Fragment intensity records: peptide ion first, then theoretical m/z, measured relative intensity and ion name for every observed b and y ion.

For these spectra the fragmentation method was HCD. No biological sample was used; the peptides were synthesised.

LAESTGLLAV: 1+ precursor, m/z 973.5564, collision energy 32
185.128/400 <b2>
189.123/90 <y2>
302.207/110 <y3>
314.171/440 <b3>
401.203/130 <b4>
502.251/80 <b5>
559.272/869 <b6>
672.356/999 <b7>
785.440/210 <b8>
856.477/90 <b9>

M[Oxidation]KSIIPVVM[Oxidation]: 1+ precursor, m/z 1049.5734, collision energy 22
265.122/40 <y2>
461.243/999 <y4>
476.254/50 <b4>
574.327/110 <y5>
589.338/689 <b5>
687.411/50 <y6>
774.443/40 <y7>
785.459/150 <b7>
884.527/490 <b8>

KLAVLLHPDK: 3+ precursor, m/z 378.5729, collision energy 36
147.113/333 <y1>
180.100/24 <y3++>
242.186/36 <b2>
248.629/59 <y4++>
262.140/404 <y2>
313.223/48 <b3>
359.193/999 <y3>
412.292/59 <b4>
494.303/24 <b9++>
496.251/178 <y4>
525.376/59 <b5>
609.336/107 <y5>
722.420/190 <y6>
821.488/59 <y7>
892.525/36 <y8>

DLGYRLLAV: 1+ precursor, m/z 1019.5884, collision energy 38
189.123/40 <y2>
229.118/270 <b2>
286.140/549 <b3>
302.207/20 <y3>
449.203/120 <b4>
571.393/70 <y5>
605.304/450 <b5>
718.388/70 <b6>
734.456/60 <y6>
791.477/50 <y7>
831.472/60 <b7>
902.509/80 <b8>
904.561/999 <y8>

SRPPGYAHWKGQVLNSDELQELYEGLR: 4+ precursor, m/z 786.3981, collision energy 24
175.119/149 <y1>
244.140/64 <b2>
288.203/53 <y2>
319.169/42 <y5++>
345.224/383 <y3>
375.711/32 <y6++>
433.717/64 <b8++>
440.232/21 <y7++>
474.267/404 <y4>
504.261/170 <y8++>
526.616/42 <b14+++>
526.757/32 <b9++>
560.803/96 <y9++>
564.630/42 <b15+++>
590.804/42 <b10++>
593.641/53 <b16+++>
619.315/21 <b11++>
625.325/21 <y10++>
631.983/404 <b17+++>
637.330/999 <y5>
658.331/11 <b6>
674.998/882 <b18+++>
683.344/64 <b12++>
697.695/106 <y18+++>
712.692/468 <b19+++>
729.368/42 <b7>
732.878/128 <b13++>
750.414/627 <y6>
755.378/648 <b20+++>
783.376/32 <y13++>
789.420/234 <b14++>
798.393/733 <b21+++>
836.087/202 <b22+++>
846.442/138 <b15++>
866.427/32 <b8>
879.457/744 <y7>
889.958/53 <b16++>
890.442/96 <b23+++>
933.456/64 <b24+++>
947.471/138 <b17++>
952.463/42 <b25+++>
953.481/32 <y16++>
1007.516/531 <y8>
1011.993/436 <b18++>
1052.506/21 <b9>
1068.535/276 <b19++>
1120.600/106 <y9>
1132.564/74 <b20++>
1197.085/85 <b21++>
1249.642/32 <y10>
1253.627/32 <b22++>
1364.669/21 <y11>
1365.681/21 <b12>
1451.701/21 <y12>
1565.744/11 <y13>

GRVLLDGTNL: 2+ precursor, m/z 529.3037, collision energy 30
132.102/422 <y1>
214.130/56 <b2>
246.145/591 <y2>
270.187/28 <b5++>
313.198/70 <b3>
327.700/42 <b6++>
347.193/56 <y3>
356.211/56 <b7++>
404.214/42 <y4>
406.735/113 <b8++>
426.282/605 <b4>
463.756/42 <b9++>
539.366/929 <b5>
632.325/127 <y6>
654.393/999 <b6>
711.415/689 <b7>
812.462/999 <b8>
926.505/830 <b9>

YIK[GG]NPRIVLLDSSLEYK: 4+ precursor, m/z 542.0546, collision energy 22
147.113/30 <y1>
276.655/50 <y4++>
277.155/70 <b2>
310.176/80 <y2>
320.171/30 <y5++>
363.687/120 <y6++>
366.885/30 <b8+++>
404.580/20 <b9+++>
421.201/90 <y7++>
439.219/130 <y3>
442.275/10 <b10+++>
443.748/20 <b6++>
477.743/20 <y8++>
480.617/40 <b11+++>
500.290/20 <b7++>
509.628/20 <b12+++>
519.293/30 <b3>
549.825/260 <b8++>
552.303/310 <y4>
606.367/999 <b9++>
633.336/20 <b4>
639.335/250 <y5>
662.909/260 <b10++>
720.422/370 <b11++>
726.367/280 <y6>
763.938/70 <b12++>
807.454/60 <b13++>
841.394/290 <y7>
928.517/20 <b15++>
954.478/20 <y8>

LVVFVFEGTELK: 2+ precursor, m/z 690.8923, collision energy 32
147.113/40 <y1>
213.160/999 <b2>
260.197/80 <y2>
312.228/280 <b3>
389.239/50 <y3>
459.297/110 <b4>
490.287/50 <y4>
547.309/240 <y5>
558.365/20 <b5>
676.351/190 <y6>
823.420/649 <y7>
922.488/470 <y8>
1069.556/519 <y9>
1168.625/410 <y10>
1267.693/20 <y11>

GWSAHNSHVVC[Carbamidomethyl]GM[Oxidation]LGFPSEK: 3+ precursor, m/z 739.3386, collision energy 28
147.113/130 <y1>
244.108/390 <b2>
276.155/70 <y2>
331.140/90 <b3>
363.187/40 <y3>
439.189/829 <b8++>
460.240/969 <y4>
488.723/999 <b9++>
538.257/539 <b10++>
539.236/140 <b5>
571.254/140 <y10++>
607.309/130 <y5>
618.272/260 <b11++>
620.789/80 <y11++>
646.783/230 <b12++>
653.279/70 <b6>
664.330/420 <y6>
720.301/360 <b13++>
740.311/70 <b7>
776.843/130 <b14++>
777.414/220 <y7>
805.354/290 <b15++>
839.390/140 <y15++>
877.370/380 <b8>
878.888/220 <b16++>
907.919/340 <y16++>
924.450/100 <y8>
943.438/120 <y17++>
976.438/200 <b9>
981.471/380 <y9>
986.954/500 <y18++>
1075.507/150 <b10>
1141.502/490 <y10>
1240.570/320 <y11>
1339.638/70 <y12>

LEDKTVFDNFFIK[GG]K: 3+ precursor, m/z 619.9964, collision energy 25
147.113/140 <y1>
243.134/210 <b2>
325.205/60 <y4++>
389.251/310 <y2>
398.739/80 <y5++>
474.737/70 <b8++>
502.335/649 <y3>
531.759/240 <b9++>
586.809/80 <y8++>
587.304/80 <b5>
605.293/260 <b10++>
649.403/999 <y4>
686.372/110 <b6>
796.472/220 <y5>
808.428/350 <y12++>
833.440/150 <b7>
872.949/340 <y13++>
910.515/100 <y6>
948.467/240 <b8>
1025.542/210 <y7>
1062.510/370 <b9>
1209.579/180 <b10>